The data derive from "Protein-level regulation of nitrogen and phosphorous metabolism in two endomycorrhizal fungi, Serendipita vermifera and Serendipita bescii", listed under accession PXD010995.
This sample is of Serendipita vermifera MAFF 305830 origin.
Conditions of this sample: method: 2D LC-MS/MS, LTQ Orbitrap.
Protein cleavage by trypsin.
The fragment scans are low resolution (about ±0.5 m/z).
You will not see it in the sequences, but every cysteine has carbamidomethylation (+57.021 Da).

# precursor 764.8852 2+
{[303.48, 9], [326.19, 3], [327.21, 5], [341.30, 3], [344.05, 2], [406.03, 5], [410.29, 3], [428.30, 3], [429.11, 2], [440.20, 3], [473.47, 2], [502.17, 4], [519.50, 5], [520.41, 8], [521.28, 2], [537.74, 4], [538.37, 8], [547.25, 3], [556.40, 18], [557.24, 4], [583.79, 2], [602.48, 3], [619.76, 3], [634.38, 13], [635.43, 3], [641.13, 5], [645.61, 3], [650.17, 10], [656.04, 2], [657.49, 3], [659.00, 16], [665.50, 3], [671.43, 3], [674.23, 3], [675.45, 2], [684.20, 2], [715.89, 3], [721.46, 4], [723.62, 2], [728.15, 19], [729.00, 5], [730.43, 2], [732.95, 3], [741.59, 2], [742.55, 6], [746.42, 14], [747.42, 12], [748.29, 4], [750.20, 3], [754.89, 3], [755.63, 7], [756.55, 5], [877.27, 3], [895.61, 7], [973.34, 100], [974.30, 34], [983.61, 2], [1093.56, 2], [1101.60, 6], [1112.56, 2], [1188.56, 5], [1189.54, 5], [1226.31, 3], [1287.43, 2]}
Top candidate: LVQSQPEISEDQR, 0.99
Modifications: none | Elemental formula: C63H105N19O25 | Precursor mass error: +1.9 ppm | Matched intensity: 58% | Bond coverage: 7 of 12 | Protein match: Fatty acid synthase subunit alpha (M408DRAFT_326101, A0A0C3BPJ7) | Position in protein: 2624-2636 | Protein's organism: Serendipita vermifera | Stretches of unproven order: L1-V2, P6-E7, E10-R13
Peak identities:
  547.25 y4
  634.38 y5
  747.42 y6
  973.34 y8
  1101.60 y9
  1188.56 y10
  659.00 y11++
  341.30 b3
  428.30 b4
  556.40 b5
  895.61 b8
  730.43 y6-NH3
  650.17 y11-H2O++
  410.29 b4-H2O
  538.37 b5-H2O
  1093.56 b10-H2O
  557.24 b5 isotope
  748.29 y6 isotope
  974.30 y8 isotope